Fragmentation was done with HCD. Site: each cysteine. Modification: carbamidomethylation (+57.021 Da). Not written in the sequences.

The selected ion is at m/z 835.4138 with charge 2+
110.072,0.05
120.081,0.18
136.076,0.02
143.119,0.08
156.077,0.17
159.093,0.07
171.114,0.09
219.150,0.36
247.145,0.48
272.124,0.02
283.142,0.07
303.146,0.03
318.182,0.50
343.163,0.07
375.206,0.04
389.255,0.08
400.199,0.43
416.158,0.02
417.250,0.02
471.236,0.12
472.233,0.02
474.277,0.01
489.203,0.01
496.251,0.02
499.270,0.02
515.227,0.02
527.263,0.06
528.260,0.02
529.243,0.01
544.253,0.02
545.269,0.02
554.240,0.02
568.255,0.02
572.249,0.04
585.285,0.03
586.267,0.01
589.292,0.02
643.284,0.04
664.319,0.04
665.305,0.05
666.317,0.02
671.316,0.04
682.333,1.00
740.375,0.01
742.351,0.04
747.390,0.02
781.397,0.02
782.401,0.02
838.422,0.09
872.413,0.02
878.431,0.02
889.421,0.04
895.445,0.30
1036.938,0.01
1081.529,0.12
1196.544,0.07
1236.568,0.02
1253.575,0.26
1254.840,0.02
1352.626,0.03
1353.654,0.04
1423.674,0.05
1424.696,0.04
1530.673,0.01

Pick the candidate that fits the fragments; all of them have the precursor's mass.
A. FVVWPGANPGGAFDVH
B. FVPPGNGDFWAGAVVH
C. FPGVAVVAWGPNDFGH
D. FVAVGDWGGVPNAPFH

D, i.e. FVAVGDWGGVPNAPFH.

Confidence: 99%
Fragment annotation:
m/z 156.077: y1
m/z 303.146: y2
m/z 400.199: y3
m/z 471.236: y4
m/z 585.285: y5
m/z 682.333: y6
m/z 781.397: y7
m/z 838.422: y8
m/z 895.445: y9
m/z 1081.529: y10
m/z 1196.544: y11
m/z 1253.575: y12
m/z 1423.674: y14
m/z 247.145: b2
m/z 318.182: b3
m/z 417.250: b4
m/z 474.277: b5
m/z 889.421: b9
m/z 568.255: y5-NH3
m/z 665.305: y6-NH3
m/z 219.150: a2
m/z 389.255: a4
m/z 143.119: internal VA-CO
m/z 171.114: internal VA
m/z 272.124: internal VGD
m/z 283.142: internal PNA
m/z 343.163: internal AVGD
m/z 416.158: internal GDWG
m/z 527.263: internal PNAPF
m/z 110.072: imm(H)
m/z 120.081: imm(F)
m/z 159.093: imm(W)